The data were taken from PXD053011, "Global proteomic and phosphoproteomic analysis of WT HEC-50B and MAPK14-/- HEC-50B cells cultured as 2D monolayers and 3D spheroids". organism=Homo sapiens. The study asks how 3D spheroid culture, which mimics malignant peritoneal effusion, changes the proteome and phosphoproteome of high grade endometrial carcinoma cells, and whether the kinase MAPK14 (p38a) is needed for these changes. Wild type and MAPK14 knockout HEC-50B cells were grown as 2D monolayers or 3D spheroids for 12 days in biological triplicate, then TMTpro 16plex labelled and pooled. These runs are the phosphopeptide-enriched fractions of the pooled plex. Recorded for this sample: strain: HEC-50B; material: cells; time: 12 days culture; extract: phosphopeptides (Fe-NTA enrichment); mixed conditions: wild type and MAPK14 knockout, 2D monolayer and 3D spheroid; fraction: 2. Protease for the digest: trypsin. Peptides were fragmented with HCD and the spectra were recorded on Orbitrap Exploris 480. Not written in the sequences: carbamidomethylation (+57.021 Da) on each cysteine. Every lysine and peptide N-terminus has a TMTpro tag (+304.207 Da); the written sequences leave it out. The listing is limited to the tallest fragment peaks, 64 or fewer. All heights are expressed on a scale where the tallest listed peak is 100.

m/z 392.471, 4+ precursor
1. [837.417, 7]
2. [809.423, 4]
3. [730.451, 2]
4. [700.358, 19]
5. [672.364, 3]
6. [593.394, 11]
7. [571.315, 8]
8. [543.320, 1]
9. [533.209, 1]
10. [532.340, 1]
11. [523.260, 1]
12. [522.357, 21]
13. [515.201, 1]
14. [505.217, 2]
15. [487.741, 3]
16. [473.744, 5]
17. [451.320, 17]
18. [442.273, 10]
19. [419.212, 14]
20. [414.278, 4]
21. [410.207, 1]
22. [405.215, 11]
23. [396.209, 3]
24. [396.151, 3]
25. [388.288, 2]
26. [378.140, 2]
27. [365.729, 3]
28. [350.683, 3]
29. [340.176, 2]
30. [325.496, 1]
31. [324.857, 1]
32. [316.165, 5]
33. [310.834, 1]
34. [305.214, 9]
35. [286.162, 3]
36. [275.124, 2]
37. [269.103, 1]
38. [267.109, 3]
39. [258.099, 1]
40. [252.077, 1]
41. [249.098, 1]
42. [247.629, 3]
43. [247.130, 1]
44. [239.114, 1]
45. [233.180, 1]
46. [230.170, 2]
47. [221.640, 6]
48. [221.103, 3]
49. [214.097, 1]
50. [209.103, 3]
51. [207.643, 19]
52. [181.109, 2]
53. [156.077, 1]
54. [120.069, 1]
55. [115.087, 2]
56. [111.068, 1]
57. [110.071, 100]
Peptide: HEEHHAAK, 99%
Modified residues: only the fixed ones | Calculated mass: 1565.8560 Da | Intensity explained: 79% | Cleavages seen: 7 of 7 | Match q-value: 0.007 | Protein match: ATP-dependent 6-phosphofructokinase, muscle type (PFKM, P08237) | Position in protein: 3-10 | Specificity: one end was not made by the enzyme
Matched peaks: imm. H 110.071; internal HA-CO 181.109; internal HA 209.103; b1++ 221.640; internal EH-CO 239.114; internal HH-CO 247.130; internal EH-H2O 249.098; internal EH 267.109; internal HH 275.124; b2++ 286.162; cleaved tag 305.214; b5+++ 325.496; b3++ 350.683; y4++ 365.729; internal EEH-H2O 378.140; internal EEH 396.151; b4-H2O++ 410.207; a1 414.278; b4++ 419.212; b1 442.273; y1 451.320; b5++ 487.741; y2 522.357; b6++ 523.260; internal EEHH 533.209; a2 543.320; b2 571.315; y3 593.394; a3 672.364; b3 700.358; y4 730.451; a4 809.423; b4 837.417